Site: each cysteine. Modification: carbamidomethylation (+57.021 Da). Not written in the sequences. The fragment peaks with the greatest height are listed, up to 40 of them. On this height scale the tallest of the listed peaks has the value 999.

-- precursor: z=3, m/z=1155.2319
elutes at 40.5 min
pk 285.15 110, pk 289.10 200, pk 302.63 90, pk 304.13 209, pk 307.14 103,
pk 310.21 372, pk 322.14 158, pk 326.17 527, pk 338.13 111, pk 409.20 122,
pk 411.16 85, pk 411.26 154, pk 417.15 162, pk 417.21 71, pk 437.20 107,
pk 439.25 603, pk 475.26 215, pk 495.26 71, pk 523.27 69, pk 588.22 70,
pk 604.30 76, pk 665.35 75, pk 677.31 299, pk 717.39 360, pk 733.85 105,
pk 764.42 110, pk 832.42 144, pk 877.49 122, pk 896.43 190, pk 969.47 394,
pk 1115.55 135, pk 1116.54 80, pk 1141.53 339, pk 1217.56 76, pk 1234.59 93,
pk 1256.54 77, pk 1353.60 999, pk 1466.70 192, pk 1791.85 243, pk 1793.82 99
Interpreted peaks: 285.15 = int(NGL), 289.10 = int(CQ), 304.13 = b3-H2O+, 310.21 = int(LVP), 322.14 = b3+, 326.17 = int(VEP), 417.15 = int(CQQ), 417.21 = b4-H2O+, 439.25 = int(PIVE), 475.26 = y4+, 604.30 = y5+, 665.35 = int(PIVEPE), 677.31 = y12++, 717.39 = y6+, 733.85 = y13++, 832.42 = y7+, 896.43 = y16++, 969.47 = y8+, 1115.55 = y20++, 1141.53 = y10+, 1217.56 = b11-NH3+, 1234.59 = b11+, 1256.54 = y11+, 1353.60 = y12+, 1466.70 = y13+, 1791.85 = y16+
Likeliest peptide: YASICQQNGLVPIVEPEVLPDGDHDLETAQR (confidence 90%)
Calculated mass: 3462.6725 Da | Precursor error: +0.4 ppm | Bond coverage: 12 of 30 | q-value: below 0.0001 | Species: Echinococcus multilocularis | Neutral mass: 3462.674 Da | Residues the ladder does not order: Y1-S3, I4-V11, P12-E15, P16-V18, G22-D23, T28-R31

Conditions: This sample is of Echinococcus multilocularis origin. Conditions of this sample: material: metacestode vesicle tissue; method: nanoLC C18, Q Exactive, data-dependent label-free. Proteins were subjected to digestion with trypsin. Precursors were fragmented using HCD.